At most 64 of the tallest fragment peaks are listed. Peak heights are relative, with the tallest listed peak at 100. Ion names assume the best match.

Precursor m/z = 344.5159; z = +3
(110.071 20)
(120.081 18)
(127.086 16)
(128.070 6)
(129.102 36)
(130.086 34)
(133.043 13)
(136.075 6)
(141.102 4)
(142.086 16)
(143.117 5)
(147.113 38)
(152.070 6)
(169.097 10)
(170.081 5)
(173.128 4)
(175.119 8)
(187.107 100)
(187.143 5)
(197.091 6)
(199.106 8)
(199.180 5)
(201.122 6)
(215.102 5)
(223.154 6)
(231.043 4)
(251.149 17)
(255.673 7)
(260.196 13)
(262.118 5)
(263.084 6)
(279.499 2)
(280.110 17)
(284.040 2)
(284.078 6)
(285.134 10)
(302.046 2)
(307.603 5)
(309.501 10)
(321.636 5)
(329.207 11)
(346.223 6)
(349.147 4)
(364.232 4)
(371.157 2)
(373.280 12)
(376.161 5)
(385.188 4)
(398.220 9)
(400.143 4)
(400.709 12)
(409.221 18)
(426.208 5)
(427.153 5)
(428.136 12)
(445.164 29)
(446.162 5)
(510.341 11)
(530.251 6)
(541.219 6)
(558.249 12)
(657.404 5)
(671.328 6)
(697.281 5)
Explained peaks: 110.07 [Imm-H], 120.08 [Imm-F], 129.10 [y(1)-H2O], 130.09 [y(1)-NH3], 133.04 [Imm-C(cam)], 147.11 [y(1)], 187.11 [a(2)], 187.14 [y(3)(2+)], 197.09 [b(2)-H2O], 215.10 [b(2)], 223.15 [int HL-CO], 251.15 [int HL], 255.67 [y(4)(2+)], 260.20 [y(2)], 285.13 [int FH], 329.21 [y(5)(2+)], 364.23 [int HLL], 373.28 [y(3)], 398.22 [int FHL], 400.71 [y(6)-NH3(2+)], 409.22 [y(6)(2+)], 445.16 [int C[Carbamidomethyl]FH], 510.34 [y(4)], 558.25 [int C[Carbamidomethyl]FHL], 657.40 [y(5)]
Hits:
#1 DVC[Carbamidomethyl]FHLLK: 99%
Modifications: carbamidomethylation on C3; Monoisotopic mass: 1030.5270 Da; Precursor mass error: -1.1 ppm; Cleavages seen: 6 of 7; From protein: Nuclear pore complex protein Nup98-Nup96 (NUP98, P52948); Residues: 1490-1497; Neutral mass: 1030.526 Da

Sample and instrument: Sampled organism(s): Homo sapiens. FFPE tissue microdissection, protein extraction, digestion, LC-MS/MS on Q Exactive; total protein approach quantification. Sample details: material: colorectal tissue, microdissected cells (FFPE); clinical group: normal mucosa. Proteins were cut into peptides with trypsin. MS2 fragmentation method: HCD.